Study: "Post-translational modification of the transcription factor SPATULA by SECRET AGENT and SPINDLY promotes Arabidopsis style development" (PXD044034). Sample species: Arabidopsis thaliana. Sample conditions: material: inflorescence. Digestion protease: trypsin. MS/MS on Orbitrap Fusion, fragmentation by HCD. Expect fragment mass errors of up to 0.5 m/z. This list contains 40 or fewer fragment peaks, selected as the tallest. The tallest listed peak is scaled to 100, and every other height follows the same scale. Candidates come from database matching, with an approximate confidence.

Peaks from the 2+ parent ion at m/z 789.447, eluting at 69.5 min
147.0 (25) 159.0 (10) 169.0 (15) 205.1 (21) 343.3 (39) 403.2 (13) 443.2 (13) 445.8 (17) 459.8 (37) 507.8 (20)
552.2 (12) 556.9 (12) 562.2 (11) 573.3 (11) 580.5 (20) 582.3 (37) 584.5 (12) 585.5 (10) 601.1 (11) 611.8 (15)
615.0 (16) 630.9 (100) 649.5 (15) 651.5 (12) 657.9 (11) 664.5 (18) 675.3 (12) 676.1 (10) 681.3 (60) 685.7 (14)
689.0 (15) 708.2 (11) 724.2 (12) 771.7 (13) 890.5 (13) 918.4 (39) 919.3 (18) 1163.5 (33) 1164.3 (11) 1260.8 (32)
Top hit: FGLPPFTHPAGLPVK
Estimated probability: 0.99
Chemical formula: C78H116N18O17 | Calculated mass: 1576.8766 Da | Share of listed intensity explained: 46% | Backbone bonds with an ion: 7 of 14 | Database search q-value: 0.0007 | Precursor neutral mass: 1576.879 Da | Order not fixed by the main ion series: F1-G2, P5-H8, A10-L12, P13-V14
Labelled peaks: y_1 at 147.0, b_2 at 205.1, y_3 at 343.3, y_11-18^2 at 573.3, y_11^2 at 582.3, y_6 at 584.5, y_12^2 at 630.9, y_7 at 681.3, y_11 at 1163.5, y_11 M+1 at 1164.3, y_12 at 1260.8